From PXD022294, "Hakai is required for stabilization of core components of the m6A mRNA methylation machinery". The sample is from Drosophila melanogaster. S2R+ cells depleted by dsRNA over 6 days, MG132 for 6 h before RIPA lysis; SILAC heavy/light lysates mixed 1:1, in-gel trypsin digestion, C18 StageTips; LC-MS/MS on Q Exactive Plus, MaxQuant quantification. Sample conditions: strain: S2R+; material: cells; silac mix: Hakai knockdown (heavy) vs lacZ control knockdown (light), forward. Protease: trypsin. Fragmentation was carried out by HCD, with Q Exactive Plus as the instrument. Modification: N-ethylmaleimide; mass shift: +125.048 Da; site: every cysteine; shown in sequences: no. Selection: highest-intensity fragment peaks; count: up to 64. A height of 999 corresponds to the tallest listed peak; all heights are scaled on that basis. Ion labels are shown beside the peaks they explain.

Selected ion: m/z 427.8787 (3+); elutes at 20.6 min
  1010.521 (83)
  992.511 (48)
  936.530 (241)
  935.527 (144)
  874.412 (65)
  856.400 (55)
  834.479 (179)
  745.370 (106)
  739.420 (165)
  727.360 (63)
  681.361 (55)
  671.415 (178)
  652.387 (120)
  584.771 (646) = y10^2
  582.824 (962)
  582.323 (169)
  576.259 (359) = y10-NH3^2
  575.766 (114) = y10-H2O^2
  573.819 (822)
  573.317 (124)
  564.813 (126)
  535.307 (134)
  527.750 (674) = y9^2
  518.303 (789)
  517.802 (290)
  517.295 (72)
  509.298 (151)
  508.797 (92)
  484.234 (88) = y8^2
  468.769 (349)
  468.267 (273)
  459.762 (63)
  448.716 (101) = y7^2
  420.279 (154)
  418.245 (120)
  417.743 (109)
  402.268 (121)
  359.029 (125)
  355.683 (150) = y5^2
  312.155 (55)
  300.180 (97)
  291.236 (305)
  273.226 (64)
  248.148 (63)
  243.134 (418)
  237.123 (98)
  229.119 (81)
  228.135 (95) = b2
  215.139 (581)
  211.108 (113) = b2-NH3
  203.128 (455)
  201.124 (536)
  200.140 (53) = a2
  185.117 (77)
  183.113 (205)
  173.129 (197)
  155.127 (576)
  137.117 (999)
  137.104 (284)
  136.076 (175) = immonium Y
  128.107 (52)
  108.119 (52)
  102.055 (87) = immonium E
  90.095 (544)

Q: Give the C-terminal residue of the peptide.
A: It is arginine (R).

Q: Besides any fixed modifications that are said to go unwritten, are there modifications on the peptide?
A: Nope.

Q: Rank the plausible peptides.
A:
#1 INSAADSERYR	near certain